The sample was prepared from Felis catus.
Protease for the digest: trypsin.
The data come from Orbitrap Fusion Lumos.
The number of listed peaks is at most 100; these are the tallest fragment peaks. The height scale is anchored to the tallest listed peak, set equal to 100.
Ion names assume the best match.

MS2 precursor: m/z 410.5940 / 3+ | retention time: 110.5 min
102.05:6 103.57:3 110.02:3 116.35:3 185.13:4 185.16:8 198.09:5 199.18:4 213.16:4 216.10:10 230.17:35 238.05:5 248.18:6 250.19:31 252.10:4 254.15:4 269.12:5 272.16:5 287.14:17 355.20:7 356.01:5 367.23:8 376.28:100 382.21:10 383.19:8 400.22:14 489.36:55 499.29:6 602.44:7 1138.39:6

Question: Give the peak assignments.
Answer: [(376.28, "y1"), (489.36, "y2"), (602.44, "y3"), (216.10, "b2"), (287.14, "b3"), (400.22, "b4"), (499.29, "b5"), (198.09, "b2-H2O"), (269.12, "b3-H2O"), (382.21, "b4-H2O"), (383.19, "b4-NH3"), (185.13, "int AL"), (185.16, "int LV-CO"), (213.16, "int LV"), (254.15, "int SAL-H2O"), (272.16, "int SAL"), (102.05, "imm(E)"), (230.17, "whole tag")]

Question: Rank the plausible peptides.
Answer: QSALVELLK(tmt)
Confidence in the match: 99%
Runners-up: none found

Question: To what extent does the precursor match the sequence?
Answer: The calculated m/z is 410.5937, so the error is +0.6 ppm.

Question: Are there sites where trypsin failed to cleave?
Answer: It has none.